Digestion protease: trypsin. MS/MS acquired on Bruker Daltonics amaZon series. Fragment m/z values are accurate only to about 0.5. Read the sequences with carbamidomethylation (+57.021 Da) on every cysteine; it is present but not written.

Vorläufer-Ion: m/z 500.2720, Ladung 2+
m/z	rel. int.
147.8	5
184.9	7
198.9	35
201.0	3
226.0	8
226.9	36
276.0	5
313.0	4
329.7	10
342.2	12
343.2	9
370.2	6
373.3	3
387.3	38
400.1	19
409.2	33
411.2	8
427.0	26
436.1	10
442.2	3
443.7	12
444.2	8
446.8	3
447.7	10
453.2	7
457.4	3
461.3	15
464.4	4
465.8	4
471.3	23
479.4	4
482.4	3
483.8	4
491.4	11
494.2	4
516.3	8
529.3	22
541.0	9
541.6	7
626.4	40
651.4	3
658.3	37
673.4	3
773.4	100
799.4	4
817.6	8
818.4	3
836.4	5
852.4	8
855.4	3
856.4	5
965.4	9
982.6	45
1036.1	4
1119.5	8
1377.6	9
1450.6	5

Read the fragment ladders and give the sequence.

The precursor ion (m/z 500.2720, charge 2+) has a neutral mass of 998.529 Da.

y ladder (C-terminus first), start = water + proton (19.018):
y2 276.0: +257.0 = possibly A + W, or C(+57.02) + P, or E + K/Q, or R + T (order not shown)
y3 373.3: +97.3 = P
y4 529.3: +156.0 = R
y5 658.3: +129.0 = E
y6 773.4: +115.1 = D
Step from the last y ion to MH+: 226.1 = possibly E + P, or L/I + L/I (order not shown)

b series read N-terminus first; origin at a proton (1.007):
b? 342.2: +341.2 = residues not identified by this step
b? 471.3: +129.1 = E
b? 852.4: +381.1 = residues not identified by this step
Spacing between the final b ion and MH+ minus water: 129.1 = E

Between the cleavages of b 852.4 and y 276.0, by the precursor mass: 127.9 = K/Q

That gives <gap 226.1>DERP(K/Q)E; these steps do not settle the rest.

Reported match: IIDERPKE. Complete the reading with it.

II accounts for the 226.1 gap (calc. 226.168).
The whole peptide comes to 998.540 Da, against 998.529 measured.

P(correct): 0.99
Assigned peaks: y2 at 276.0, y3 at 373.3, y4 at 529.3, y5 at 658.3, y5++ at 329.7, y6 at 773.4, y6++ at 387.3, y7++ at 443.7, b3 at 342.2, b4 at 471.3, b7 at 852.4, b7++ at 427.0, b4-H2O at 453.2, parent-H2O++ at 491.4